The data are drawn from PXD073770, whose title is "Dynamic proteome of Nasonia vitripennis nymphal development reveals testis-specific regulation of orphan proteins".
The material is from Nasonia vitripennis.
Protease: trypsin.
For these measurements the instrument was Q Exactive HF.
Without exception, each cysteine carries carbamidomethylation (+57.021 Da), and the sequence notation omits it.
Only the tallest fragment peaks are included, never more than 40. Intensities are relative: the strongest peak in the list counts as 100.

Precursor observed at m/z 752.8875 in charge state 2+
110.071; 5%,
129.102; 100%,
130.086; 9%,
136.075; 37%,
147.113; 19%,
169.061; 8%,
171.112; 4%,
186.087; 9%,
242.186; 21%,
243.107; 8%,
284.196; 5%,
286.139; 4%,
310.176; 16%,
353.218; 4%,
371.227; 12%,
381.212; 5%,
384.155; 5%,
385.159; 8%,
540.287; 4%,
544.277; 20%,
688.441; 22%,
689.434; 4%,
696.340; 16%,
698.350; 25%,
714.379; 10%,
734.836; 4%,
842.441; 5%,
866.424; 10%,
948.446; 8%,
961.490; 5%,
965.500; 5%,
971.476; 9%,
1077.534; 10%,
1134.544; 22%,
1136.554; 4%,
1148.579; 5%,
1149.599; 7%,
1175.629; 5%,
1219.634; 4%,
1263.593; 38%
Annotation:
147.113 → y(1) +K
310.176 → y(2) +Y
381.212 → y(3) +A
544.277 → y(4) +Y
714.379 → y(6) +AV
842.441 → y(7) +Q
971.476 → y(8) +E
1134.544 → y(9) +Y
1263.593 → y(10) +E
696.340 → y(11)²⁺ +K
242.186 → b(2) +LK
371.227 → b(3) +E
961.490 → b(8)
129.102 → y(1)-H2O
130.086 → y(1)-NH3
353.218 → b(3)-H2O
171.112 → int(AV)
136.075 → immonium Y
Peptide: LKEYEQAVYAYK
Posterior probability: 99%
Runners-up: nothing close
Mods: none
Precursor mass error: -0.3 ppm
Explained intensity: 68%
Bonds covered: 10 of 11
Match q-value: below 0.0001
Observed mass: 1503.760 Da
Stretches of unproven order: A7-V8